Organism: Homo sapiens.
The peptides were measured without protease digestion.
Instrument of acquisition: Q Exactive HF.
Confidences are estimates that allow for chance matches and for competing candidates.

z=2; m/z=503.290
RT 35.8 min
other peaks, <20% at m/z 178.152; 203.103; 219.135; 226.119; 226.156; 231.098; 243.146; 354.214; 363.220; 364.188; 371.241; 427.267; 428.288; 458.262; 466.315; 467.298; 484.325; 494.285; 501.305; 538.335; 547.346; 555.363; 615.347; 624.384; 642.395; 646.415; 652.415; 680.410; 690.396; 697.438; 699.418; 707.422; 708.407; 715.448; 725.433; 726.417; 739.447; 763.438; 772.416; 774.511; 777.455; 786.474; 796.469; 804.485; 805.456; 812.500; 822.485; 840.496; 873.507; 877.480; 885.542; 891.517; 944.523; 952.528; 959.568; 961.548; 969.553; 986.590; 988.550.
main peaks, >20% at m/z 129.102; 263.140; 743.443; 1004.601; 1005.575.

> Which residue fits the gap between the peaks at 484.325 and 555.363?
The two peaks differ by 71.038; this matches alanine (A), residue mass 71.037.

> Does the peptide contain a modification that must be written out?
No.

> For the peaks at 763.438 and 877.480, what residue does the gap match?
Subtraction gives 114.042, which matches the residue mass of asparagine (N) (114.043).

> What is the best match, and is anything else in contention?
KNKLASTPF (high)

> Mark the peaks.
y2+ (263.140) | y3+ (364.188) | y7+ (763.438) | y8+ (877.480) | b2+ (243.146) | b3+ (371.241) | b4+ (484.325) | b5+ (555.363) | b6+ (642.395) | b7+ (743.443) | b8+ (840.496) | b2-NH3+ (226.119) | b3-NH3+ (354.214) | b4-H2O+ (466.315) | b4-NH3+ (467.298) | b5-NH3+ (538.335) | b6-H2O+ (624.384) | b7-H2O+ (725.433) | b7-NH3+ (726.417) | b7-H2O++ (363.220) | b8-H2O+ (822.485) | a7+ (715.448) | a8+ (812.500) | p-H2O++ (494.285) | p+ (1005.575) | internal NKLA (427.267)
Further peaks fit a co-eluting peptide: TEKVSKISL (2+, m/z 502.80): y2+ (219.135) | b2+ (231.098) | b4+ (458.262) | y5+ (547.346) | y6+ (646.415) | y7+ (774.511) | b7+ (786.474) | b8+ (873.507)